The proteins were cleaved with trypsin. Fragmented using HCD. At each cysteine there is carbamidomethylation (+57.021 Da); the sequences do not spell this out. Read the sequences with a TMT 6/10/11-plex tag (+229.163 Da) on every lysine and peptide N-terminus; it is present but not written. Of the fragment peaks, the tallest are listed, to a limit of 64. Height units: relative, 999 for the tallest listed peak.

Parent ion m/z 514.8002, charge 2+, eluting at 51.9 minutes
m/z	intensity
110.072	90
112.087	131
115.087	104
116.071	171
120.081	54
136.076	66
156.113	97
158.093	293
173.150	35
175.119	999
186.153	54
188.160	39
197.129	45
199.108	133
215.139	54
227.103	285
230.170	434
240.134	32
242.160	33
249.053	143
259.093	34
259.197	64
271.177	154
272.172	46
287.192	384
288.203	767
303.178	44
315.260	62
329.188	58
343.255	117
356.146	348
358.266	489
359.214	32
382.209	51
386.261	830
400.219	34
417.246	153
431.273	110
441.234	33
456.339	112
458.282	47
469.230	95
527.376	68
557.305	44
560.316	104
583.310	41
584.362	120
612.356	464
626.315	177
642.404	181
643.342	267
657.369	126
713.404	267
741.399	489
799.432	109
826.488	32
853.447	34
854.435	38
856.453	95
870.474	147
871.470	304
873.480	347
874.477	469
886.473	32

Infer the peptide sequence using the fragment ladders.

Precursor m/z 514.8002, charge 2+, neutral mass 1027.586 Da.

Start at 19.018 (water plus a proton) and follow the y series from the C-terminus:
y1 175.119: +156.101 = R
y2 288.203: +113.084 = L/I
y3 417.246: +129.043 = E
y5 643.342: +226.096 = possibly E + P
MH+ minus the last y ion: 385.25 = possibly R, or G + V, after taking off the terminal +229.16

Reading from the N-terminal end, the b series starts at a proton (1.007):
b1 287.192: +286.185 = G with the terminal +229.16
b2 386.261: +99.069 = V
b4 612.356: +226.095 = possibly E + P
b5 741.399: +129.043 = E
Gap from the last b ion to MH+ - H2O: 269.18 = possibly L/I + R

Reading, N- to C-terminus: GV[226.095]ELR (unresolved stretches are given as masses). L = Leu or Ile.

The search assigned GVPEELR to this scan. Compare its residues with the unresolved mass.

The gap of 226.095 is PE, calculated 226.095.
Calculated mass 1027.586 Da; observed 1027.586 Da.

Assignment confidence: near certain
Peak labels:
imm(R-NH3): 112.087
y(1)-NH3+: 158.093
y(1)+: 175.119
int(VP): 197.129
int(PE-CO): 199.108
int(PE): 227.103
tag ion: 230.170
int(EE): 259.093
a(1)+: 259.197
y(2)-NH3+: 271.177
b(1)+: 287.192
y(2)+: 288.203
int(PEE): 356.146
a(2)+: 358.266
b(2)+: 386.261
y(3)-NH3+: 400.219
y(3)+: 417.246
int(PEEL): 469.230
a(4)+: 584.362
b(4)+: 612.356
y(5)-NH3+: 626.315
y(5)+: 643.342
a(5)+: 713.404
b(5)+: 741.399